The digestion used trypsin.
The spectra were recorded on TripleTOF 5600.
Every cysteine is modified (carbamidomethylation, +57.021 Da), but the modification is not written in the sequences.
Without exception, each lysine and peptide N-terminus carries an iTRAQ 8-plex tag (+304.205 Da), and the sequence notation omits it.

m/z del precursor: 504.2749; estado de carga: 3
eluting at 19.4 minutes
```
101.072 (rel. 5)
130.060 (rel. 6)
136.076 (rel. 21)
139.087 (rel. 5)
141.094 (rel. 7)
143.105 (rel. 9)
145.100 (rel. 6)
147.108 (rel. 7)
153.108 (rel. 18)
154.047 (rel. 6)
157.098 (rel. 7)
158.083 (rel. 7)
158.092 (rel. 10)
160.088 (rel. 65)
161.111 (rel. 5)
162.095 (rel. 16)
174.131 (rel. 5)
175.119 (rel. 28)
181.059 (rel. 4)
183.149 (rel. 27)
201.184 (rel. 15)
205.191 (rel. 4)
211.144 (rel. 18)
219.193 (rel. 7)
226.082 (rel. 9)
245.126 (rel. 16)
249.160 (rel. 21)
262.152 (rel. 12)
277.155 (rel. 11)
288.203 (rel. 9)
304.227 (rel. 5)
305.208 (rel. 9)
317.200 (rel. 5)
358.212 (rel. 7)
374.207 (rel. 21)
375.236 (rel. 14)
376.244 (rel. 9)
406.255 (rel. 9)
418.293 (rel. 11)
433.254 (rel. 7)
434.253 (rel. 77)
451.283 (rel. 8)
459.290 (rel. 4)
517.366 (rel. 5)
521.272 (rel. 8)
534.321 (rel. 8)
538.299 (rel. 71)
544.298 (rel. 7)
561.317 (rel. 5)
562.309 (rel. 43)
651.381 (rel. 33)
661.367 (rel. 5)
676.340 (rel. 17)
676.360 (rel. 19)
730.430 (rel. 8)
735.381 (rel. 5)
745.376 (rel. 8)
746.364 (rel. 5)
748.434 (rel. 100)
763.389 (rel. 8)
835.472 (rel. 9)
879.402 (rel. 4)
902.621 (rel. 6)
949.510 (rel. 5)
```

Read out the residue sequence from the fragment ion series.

Precursor: m/z 504.2749; charge: 3+; neutral mass: 1509.803 Da.

The y ions, taken from the C-terminus, build up from water plus a proton (19.018):
y1 175.119: +156.101 = R
y2 262.152: +87.033 = S
y3 375.236: +113.084 = L/I
y4 538.299: +163.063 = Y
y5 651.381: +113.082 = L/I
y6 748.434: +97.053 = P
y7 835.472: +87.038 = S
y8 949.510: +114.038 = N
MH+ exceeds the last y ion by 561.30, corresponding to possibly C(+57.02) + P, or E + Q, after taking off the terminal +304.21

Here is the b series, read from the N-terminus and starting from a proton (1.007):
b1 434.253: +433.246 = E with the terminal +304.21
b2 562.309: +128.056 = Q
b3 676.360: +114.051 = N
b4 763.389: +87.029 = S

The sequence assigned to this spectrum is EQNSPIYISR, and its computed mass is 1509.809 Da. The ladders do not distinguish L from I.

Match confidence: 99%
Annotated peaks: 101.072 (imm Q); 136.076 (imm Y); 158.092 (y1-NH3); 175.119 (y1); 183.149 (int PI-CO); 211.144 (int PI); 245.126 (y2-NH3); 249.160 (int IY-CO); 262.152 (y2); 277.155 (int IY); 358.212 (y3-NH3); 374.207 (int PIY); 375.236 (y3); 406.255 (a1); 434.253 (b1); 521.272 (y4-NH3); 534.321 (a2); 538.299 (y4); 544.298 (b2-H2O); 562.309 (b2); 651.381 (y5); 676.360 (b3); 730.430 (y6-H2O); 745.376 (b4-H2O); 746.364 (b4-NH3); 748.434 (y6); 763.389 (b4); 835.472 (y7); 949.510 (y8)